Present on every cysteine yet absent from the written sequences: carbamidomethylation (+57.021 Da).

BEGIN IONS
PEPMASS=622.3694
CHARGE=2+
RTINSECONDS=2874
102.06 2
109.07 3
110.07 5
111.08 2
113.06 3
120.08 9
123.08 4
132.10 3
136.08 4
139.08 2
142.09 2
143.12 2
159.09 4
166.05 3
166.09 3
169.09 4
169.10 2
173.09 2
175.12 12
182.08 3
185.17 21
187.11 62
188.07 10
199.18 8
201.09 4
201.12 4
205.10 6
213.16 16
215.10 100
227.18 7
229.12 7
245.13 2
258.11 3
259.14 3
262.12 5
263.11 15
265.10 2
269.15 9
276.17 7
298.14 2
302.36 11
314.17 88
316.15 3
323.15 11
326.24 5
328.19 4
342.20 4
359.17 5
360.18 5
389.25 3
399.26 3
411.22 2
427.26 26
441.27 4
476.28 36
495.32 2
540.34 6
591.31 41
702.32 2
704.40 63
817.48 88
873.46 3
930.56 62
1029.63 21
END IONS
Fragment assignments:
175.12: y1
185.17: internal VI-CO
187.11: a2
199.18: internal IL-CO
201.12: internal SI
213.16: internal VI
215.10: b2
227.18: internal IL
229.12: internal LD
259.14: y2-NH3
276.17: y2
298.14: internal LDS-H2O
314.17: b3
316.15: internal LDS
326.24: internal VIL
342.20: internal LLD
389.25: y3
399.26: a4
427.26: b4
476.28: y4
540.34: b5
591.31: y5
704.40: y6
817.48: y7
930.56: y8
1029.63: y9
Ranked matches:
* DVVILLDSITR 0.99
Molecular formula: C55H98N14O18 | Mass error: +4.7 ppm | Backbone bonds with an ion: 9 of 10 | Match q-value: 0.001 | Source protein: Transcription termination factor Rho (rho, A0A0C9P9X4) | Residues: 259-269 | Protein's organism: Legionella pneumophila

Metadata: The origin of the sample is Legionella pneumophila. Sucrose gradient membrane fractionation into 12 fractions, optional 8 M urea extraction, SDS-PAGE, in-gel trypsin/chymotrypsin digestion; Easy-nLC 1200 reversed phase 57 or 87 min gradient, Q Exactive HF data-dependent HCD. Proteins were proteolysed with trypsin. Dissociation method: HCD.